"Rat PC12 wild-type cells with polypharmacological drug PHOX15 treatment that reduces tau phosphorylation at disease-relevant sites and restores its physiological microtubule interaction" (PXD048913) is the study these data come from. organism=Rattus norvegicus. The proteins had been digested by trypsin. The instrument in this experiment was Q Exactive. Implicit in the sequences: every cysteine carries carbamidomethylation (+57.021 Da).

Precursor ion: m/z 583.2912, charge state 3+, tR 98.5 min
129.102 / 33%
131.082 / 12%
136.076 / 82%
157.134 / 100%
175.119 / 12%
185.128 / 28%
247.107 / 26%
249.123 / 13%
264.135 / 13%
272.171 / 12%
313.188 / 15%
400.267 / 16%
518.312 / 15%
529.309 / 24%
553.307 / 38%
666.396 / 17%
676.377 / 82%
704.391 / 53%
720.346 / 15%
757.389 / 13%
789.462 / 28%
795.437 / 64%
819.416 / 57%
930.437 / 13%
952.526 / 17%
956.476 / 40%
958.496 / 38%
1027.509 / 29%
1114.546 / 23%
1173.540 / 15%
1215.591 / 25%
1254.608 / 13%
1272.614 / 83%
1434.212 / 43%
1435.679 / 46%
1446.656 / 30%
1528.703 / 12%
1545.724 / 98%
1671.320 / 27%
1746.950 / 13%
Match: AIQYGTSAHDWMLRV
Confidence: very strong, 99%
Modifications: none | Formula: C78H118N22O22S | Monoisotopic mass: 1746.8512 Da | Bonds covered: 10 of 14 | From protein: Branched-chain-amino-acid aminotransferase, mitochondrial (Bcat2, O35854) | Species: Rattus norvegicus
Assigned peaks:
m/z 136.076: Imm-Y
m/z 157.134: a2
m/z 185.128: b2
m/z 313.188: b3
m/z 518.312: y4
m/z 704.391: y5
m/z 819.416: y6
m/z 956.476: y7
m/z 1027.509: y8
m/z 1114.546: y9
m/z 1215.591: y10
m/z 1254.608: y11-H2O
m/z 1272.614: y11
m/z 1435.679: y12
m/z 1545.724: y13-H2O